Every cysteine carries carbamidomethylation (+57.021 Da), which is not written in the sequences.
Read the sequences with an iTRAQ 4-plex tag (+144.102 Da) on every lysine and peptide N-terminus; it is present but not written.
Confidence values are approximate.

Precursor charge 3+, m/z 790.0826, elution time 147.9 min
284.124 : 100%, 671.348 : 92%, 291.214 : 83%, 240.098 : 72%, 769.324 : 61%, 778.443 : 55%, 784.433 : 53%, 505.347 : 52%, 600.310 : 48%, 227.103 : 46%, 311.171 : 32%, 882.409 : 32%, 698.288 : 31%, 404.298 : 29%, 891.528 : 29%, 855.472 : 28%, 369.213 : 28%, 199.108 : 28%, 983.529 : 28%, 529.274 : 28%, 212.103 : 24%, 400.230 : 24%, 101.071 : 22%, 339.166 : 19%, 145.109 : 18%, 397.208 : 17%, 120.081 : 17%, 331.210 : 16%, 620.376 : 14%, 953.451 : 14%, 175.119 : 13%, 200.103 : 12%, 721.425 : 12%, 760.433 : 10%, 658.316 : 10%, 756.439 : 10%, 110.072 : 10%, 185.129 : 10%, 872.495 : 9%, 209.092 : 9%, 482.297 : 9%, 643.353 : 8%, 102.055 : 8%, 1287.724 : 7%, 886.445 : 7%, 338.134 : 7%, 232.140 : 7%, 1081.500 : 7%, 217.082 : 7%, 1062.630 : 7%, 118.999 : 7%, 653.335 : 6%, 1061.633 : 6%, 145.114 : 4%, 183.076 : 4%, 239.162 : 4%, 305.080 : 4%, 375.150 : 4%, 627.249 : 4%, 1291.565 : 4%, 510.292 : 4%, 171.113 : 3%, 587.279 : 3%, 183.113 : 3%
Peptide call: SVS(ph)EAALAQPEGLLGTDTLK
Conf.: 99%
Alternatives: none
Calculated mass: 2367.2178 Da; Mass error: +3.4 ppm; Intensity explained: 77%; Cleavages seen: 16 of 19; Protein's organism: Mus musculus; Order not fixed by the main ion series: S3-E4, P10-E11, G12-L13
Peak annotations: {"immonium Q": 101.071, "immonium E": 102.055, "intact tag": 145.109, "GL internal": 171.113, "AL internal": 185.129, "PE-CO internal": 199.108, "AQ internal": 200.103, "PE-H2O internal": 209.092, "TD internal": 217.082, "PE internal": 227.103, "b(1)": 232.140, "PEG internal": 284.124, "y(1)": 291.214, "b(2)": 331.210, "GTDT internal": 375.150, "PEGL internal": 397.208, "b(3)-H3PO4": 400.230, "y(2)": 404.298, "y(3)": 505.347, "PEGLL internal": 510.292, "b(4)-H3PO4": 529.274, "b(5)-H3PO4": 600.310, "y(4)": 620.376, "b(4)": 627.249, "b(6)-H3PO4": 671.348, "b(5)": 698.288, "y(5)": 721.425, "y(6)-H2O": 760.433, "b(6)": 769.324, "y(6)": 778.443, "b(7)-H3PO4": 784.433, "b(8)-H3PO4": 855.472, "b(7)": 882.409, "y(7)": 891.528, "b(8)": 953.451, "b(9)-H3PO4": 983.529, "y(9)": 1061.633, "y(9) isotope": 1062.630, "b(9)": 1081.500, "y(11)": 1287.724}

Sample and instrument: Derived from Mus musculus. Digest: trypsin. Spectra were acquired on Q Exactive.